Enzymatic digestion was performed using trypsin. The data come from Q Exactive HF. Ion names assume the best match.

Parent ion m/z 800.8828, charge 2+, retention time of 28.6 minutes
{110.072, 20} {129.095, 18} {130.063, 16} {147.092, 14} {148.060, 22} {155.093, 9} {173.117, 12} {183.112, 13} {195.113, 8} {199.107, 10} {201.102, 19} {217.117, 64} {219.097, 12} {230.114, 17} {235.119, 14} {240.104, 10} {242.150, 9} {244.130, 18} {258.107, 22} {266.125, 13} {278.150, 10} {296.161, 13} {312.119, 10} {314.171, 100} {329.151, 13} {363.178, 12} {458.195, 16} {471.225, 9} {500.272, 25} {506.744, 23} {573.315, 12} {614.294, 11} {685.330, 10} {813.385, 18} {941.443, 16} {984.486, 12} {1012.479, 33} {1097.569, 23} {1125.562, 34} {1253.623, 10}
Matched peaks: {"148.060": "y1", "219.097": "y2", "614.294": "b5", "685.330": "b6", "813.385": "b7", "941.443": "b8", "471.225": "b8 2+", "1012.479": "b9", "506.744": "b9 2+", "1125.562": "b10", "1253.623": "b11", "984.486": "a9", "1097.569": "a10"}
Peptide call: AQREEAQQAIQEAE [99%]
Modified residues: none; Error: +1.4 ppm; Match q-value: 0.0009; Protein match: Small ribosomal subunit protein bS6 (rpsF, S7YGM8); Stretches of unproven order: A1-E5